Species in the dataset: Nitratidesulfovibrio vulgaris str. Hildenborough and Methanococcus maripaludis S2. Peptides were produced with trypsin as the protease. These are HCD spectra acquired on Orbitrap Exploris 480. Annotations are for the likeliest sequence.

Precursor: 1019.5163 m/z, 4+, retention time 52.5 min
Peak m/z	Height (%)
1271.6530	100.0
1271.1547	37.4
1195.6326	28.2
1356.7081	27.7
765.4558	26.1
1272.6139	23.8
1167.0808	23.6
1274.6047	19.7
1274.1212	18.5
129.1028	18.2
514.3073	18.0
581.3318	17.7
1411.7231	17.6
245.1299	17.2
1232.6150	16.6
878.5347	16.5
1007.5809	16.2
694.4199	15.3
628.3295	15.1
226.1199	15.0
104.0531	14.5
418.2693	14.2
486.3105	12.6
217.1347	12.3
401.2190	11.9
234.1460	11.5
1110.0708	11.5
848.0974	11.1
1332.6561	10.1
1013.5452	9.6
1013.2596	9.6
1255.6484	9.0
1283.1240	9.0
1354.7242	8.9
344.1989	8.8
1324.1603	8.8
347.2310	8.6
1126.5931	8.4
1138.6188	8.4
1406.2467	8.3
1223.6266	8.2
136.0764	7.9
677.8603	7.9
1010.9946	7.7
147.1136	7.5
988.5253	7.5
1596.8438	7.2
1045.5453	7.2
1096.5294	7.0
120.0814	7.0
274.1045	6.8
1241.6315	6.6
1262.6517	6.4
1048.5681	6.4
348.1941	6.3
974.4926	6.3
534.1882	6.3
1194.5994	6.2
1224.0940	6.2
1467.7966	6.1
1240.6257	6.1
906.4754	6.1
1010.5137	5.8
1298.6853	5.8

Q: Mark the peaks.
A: 147.1136 (y1), 234.1460 (y2), 347.2310 (y3), 418.2693 (y4), 581.3318 (y5), 694.4199 (y6), 765.4558 (y7), 878.5347 (y8), 1007.5809 (y9), 1138.6188 (y10), 1195.6326 (y11), 1411.7231 (y13), 1126.5931 (b12), 1255.6484 (b13), 628.3295 (b13++), 1354.7242 (b14), 677.8603 (b14++), 1467.7966 (b15), 1596.8438 (b16), 906.4754 (b18++), 1045.5453 (b20++), 1110.0708 (b21++), 1167.0808 (b22++), 1232.6150 (b23++), 1283.1240 (b24++), 1332.6561 (b25++), 129.1028 (y1-H2O), 226.1199 (b3-H2O), 1224.0940 (b23-NH3++), 1274.1212 (b24-H2O++), 1274.6047 (b24-NH3++), 1324.1603 (b25-NH3++), 274.1045 (int(SEG)), 348.1941 (int(ALY)), 104.0531 (M immonium), 136.0764 (Y immonium)

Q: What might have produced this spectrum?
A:
- ATAIGSGRPIAMEVLESKYDENMTVSEGMELALYALSK [99%]

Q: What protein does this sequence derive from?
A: Proteasome subunit alpha (psmA, Q6M0L9, Methanococcus maripaludis), residues 164 to 201.

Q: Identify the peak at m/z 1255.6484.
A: You are looking at b13 at m/z 1255.6484, which corresponds to the first 13 residues (ATAIGSGRPIAME), charge 1+.

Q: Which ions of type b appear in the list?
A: b12, b13, b14, b15, b16, b18, b20, b21, b22, b23, b24 and b25.

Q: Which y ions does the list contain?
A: y1, y2, y3, y4, y5, y6, y7, y8, y9, y10, y11 and y13.